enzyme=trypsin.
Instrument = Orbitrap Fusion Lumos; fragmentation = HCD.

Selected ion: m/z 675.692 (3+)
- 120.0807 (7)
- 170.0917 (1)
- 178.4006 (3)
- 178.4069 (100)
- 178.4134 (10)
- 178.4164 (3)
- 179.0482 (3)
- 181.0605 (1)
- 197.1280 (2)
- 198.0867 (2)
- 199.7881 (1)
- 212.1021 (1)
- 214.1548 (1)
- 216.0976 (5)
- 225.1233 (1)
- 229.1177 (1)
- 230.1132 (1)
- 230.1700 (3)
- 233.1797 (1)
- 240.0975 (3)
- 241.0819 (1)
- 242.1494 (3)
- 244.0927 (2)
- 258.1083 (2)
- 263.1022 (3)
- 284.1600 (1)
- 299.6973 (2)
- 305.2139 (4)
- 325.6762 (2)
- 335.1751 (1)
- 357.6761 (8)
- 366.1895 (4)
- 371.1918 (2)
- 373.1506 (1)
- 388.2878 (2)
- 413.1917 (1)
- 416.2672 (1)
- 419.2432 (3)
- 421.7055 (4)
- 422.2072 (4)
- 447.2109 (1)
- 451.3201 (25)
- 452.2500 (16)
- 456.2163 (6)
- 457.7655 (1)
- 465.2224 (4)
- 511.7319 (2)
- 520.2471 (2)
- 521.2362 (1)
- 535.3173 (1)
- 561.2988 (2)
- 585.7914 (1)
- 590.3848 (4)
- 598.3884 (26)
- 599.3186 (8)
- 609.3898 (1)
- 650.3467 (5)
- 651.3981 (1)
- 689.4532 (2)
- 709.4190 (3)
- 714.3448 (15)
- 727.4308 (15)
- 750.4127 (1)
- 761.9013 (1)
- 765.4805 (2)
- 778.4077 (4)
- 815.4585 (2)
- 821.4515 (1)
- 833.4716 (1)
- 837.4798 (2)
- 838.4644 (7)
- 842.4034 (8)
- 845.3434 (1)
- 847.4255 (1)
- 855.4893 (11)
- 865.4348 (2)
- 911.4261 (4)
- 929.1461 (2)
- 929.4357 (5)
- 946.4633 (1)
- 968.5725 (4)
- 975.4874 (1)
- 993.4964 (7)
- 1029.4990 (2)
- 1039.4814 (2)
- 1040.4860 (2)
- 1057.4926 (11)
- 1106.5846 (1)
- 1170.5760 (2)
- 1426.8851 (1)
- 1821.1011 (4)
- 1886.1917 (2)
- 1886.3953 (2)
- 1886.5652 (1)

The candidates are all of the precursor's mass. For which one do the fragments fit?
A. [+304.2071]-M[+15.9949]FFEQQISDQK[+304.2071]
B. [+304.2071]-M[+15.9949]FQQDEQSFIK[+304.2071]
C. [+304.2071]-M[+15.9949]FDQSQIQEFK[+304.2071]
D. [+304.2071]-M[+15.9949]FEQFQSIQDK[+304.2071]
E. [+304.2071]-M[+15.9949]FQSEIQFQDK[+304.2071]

Option C. The b and y ions that match come to 3 for A, 3 for B, 13 for C, 3 for D and 3 for E.

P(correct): 0.99
Fragment matches: 451.3201 y1, 598.3884 y2, 299.6973 y2(2+), 727.4308 y3, 855.4893 y4, 968.5725 y5, 452.2500 b1, 599.3186 b2, 714.3448 b3, 842.4034 b4, 929.4357 b5, 1057.4926 b6, 1170.5760 b7, 709.4190 y3-18, 837.4798 y4-18, 838.4644 y4-17, 419.2432 y4-18(2+), 778.4077 y10-18(2+), 535.3173 b2-64, 650.3467 b3-64, 865.4348 b5-64, 911.4261 b5-18, 993.4964 b6-64, 1039.4814 b6-18, 1106.5846 b7-64, 1029.4990 a6, 198.0867 QS-18 internal, 214.1548 QI-28 internal, 216.0976 QS internal, 230.1132 QE-28 internal, 240.0975 QE-18 internal, 242.1494 QI internal, 244.0927 DQ internal, 258.1083 QE internal, 263.1022 FD internal, 371.1918 IQE internal, 120.0807 imm F, 305.2139 cleaved tag, 1040.4860 b6-18 iso1